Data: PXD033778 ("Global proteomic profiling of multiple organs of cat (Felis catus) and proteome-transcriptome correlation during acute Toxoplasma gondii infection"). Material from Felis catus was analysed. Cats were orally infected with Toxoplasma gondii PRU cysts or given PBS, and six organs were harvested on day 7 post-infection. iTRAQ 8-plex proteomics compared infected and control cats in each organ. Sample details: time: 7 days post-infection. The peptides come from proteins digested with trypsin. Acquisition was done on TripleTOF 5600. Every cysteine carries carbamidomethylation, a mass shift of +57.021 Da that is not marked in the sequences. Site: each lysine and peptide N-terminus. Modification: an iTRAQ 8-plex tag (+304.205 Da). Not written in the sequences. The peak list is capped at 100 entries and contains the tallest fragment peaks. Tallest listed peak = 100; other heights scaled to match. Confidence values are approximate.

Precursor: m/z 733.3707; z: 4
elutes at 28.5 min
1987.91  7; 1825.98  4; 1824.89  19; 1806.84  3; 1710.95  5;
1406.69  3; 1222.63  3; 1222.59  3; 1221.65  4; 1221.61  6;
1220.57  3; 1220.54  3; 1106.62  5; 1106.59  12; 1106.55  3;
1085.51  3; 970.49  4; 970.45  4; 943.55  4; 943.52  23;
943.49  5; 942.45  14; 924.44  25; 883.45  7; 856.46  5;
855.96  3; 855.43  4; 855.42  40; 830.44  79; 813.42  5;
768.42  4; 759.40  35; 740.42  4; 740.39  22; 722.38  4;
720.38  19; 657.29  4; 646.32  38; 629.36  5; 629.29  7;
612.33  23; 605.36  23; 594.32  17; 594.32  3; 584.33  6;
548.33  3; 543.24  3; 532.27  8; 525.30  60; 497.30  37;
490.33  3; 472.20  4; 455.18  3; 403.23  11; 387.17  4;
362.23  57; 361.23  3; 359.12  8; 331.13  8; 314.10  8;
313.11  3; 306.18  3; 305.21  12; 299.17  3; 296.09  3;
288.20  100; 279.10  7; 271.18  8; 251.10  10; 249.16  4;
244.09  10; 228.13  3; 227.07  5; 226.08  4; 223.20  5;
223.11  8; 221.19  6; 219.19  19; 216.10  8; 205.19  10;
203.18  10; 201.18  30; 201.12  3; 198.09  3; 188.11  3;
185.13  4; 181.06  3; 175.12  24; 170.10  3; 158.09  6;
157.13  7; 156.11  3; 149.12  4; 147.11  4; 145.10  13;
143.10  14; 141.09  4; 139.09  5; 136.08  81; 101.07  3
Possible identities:
* GYSQDSYDGKDYIALNEDLR - near certain, 99%
Calculated mass: 2929.4555 Da | Explained intensity: 79% | Bonds covered: 18 of 19 | Precursor neutral mass: 2929.454 Da | Residues whose order the peaks leave open: G9-K10
Fragment matches:
- y2, 288.20
- Imm-Y, 136.08
- y7, 830.44
- b2, 525.30
- b1, 362.23
- b5, 855.42
- y5, 646.32
- a2, 497.30
- y6, 759.40
- b6-H2O, 924.44
- y1, 175.12
- b3, 612.33
- internal-DGK, 605.36
- y8, 943.52
- b4, 740.39
- b11, 1824.89
- internal-DGKD, 720.38
- b3-H2O, 594.32
- b6, 942.45
- intact tag, 305.21
- y9, 1106.59
- y3, 403.23
- internal-QD, 244.09
- internal-YS, 251.10
- y4, 532.27
- internal-SQ, 216.10
- internal-YS-CO, 223.11
- internal-NED, 359.12
- y2-NH3, 271.18
- internal-SQD, 331.13
- internal-IA-CO, 157.13
- internal-YD, 279.10
- y5-NH3, 629.29
- y10, 1221.61
- y1-NH3, 158.09
- a3, 584.33
- y12, 1710.95
- y12(2+) isotope, 856.46
- y7-NH3, 813.42
- b4-H2O, 722.38
- y13, 1825.98
- internal-IA, 185.13
- internal-LNED, 472.20
- internal-YDGK, 768.42
- b10(2+), 855.43
- Imm-Q, 101.07
- internal-LN, 228.13
- internal-SQ-H2O, 198.09
- internal-GK, 490.33
- y12(2+), 855.96
- internal-SQD-H2O, 313.11
- b8, 1220.54
- internal-KD, 548.33
- internal-ALN, 299.17